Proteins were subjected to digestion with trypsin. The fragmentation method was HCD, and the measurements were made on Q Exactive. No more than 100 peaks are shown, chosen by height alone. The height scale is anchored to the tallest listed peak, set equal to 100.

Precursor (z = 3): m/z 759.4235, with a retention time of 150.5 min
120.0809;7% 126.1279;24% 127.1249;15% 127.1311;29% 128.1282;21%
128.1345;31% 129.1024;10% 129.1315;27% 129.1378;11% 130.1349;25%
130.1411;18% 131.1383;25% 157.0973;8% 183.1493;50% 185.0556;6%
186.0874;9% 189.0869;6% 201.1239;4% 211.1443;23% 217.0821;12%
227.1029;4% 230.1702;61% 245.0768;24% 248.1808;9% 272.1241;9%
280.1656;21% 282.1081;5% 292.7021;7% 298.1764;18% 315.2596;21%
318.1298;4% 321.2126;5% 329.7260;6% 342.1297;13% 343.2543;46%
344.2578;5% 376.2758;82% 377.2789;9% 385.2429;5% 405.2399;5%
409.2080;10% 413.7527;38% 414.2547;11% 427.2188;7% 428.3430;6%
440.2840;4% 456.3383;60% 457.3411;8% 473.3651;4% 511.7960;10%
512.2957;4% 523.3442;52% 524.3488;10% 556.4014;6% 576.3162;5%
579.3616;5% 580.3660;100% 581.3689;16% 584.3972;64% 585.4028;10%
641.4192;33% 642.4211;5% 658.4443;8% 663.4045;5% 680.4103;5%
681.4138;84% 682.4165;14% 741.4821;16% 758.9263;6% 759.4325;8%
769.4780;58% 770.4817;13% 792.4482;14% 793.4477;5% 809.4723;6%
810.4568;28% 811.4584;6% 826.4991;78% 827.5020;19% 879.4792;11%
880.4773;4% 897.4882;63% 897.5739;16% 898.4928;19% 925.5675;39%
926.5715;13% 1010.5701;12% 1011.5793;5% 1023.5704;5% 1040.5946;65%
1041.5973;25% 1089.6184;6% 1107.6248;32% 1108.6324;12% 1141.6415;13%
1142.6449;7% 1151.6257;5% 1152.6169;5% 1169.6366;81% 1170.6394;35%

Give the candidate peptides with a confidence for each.
#1 [TMT6plex]-IIQGQGVDEPLSETGFK[TMT6plex]: 0.99

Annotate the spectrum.
376.28 is y1, 523.34 is y2, 580.37 is y3, 681.41 is y4, 810.46 is y5, 897.49 is y6, 1010.57 is y7, 1107.62 is y8, 343.25 is b1, 456.34 is b2, 584.40 is b3, 641.42 is b4, 769.48 is b5, 826.50 is b6, 925.57 is b7, 1040.59 is b8, 1169.64 is b9, 663.40 is y4-H2O, 792.45 is y5-H2O, 879.48 is y6-H2O, 1089.62 is y8-H2O, 809.47 is b6-NH3, 1023.57 is b8-NH3, 1151.63 is b9-H2O, 315.26 is a1, 428.34 is a2, 556.40 is a3, 741.48 is a5, 897.57 is a7, 1141.64 is a9, 129.10 is int. GV-CO, 157.10 is int. GV, 183.15 is int. PL-CO, 186.09 is int. QG, 189.09 is int. SE-CO, 201.12 is int. LS, 211.14 is int. PL, 217.08 is int. SE, 227.10 is int. EP, 245.08 is int. DE, 272.12 is int. GVD, 280.17 is int. PLS-H2O, 298.18 is int. PLS, 318.13 is int. SET, 342.13 is int. DEP, 427.22 is int. EPLS, 120.08 is immonium F, 230.17 is cleaved tag, 126.13 is reporter ion, 127.12 is reporter ion, 127.13 is reporter ion, 128.13 is reporter ion, 128.13 is reporter ion, 129.13 is reporter ion, 129.14 is reporter ion, 130.13 is reporter ion, 130.14 is reporter ion, 131.14 is reporter ion, 344.26 is b1 isotope, 377.28 is y1 isotope, 457.34 is b2 isotope, 524.35 is y2 isotope, 581.37 is y3 isotope, 585.40 is b3 isotope, 642.42 is b4 isotope, 682.42 is y4 isotope, 770.48 is b5 isotope, 793.45 is y5-H2O isotope, 811.46 is y5 isotope, 827.50 is b6 isotope, 880.48 is y6-H2O isotope, 898.49 is y6 isotope, 926.57 is b7 isotope, 1011.58 is y7 isotope, 1041.60 is b8 isotope, 1108.63 is y8 isotope, 1142.64 is a9 isotope, 1170.64 is b9 isotope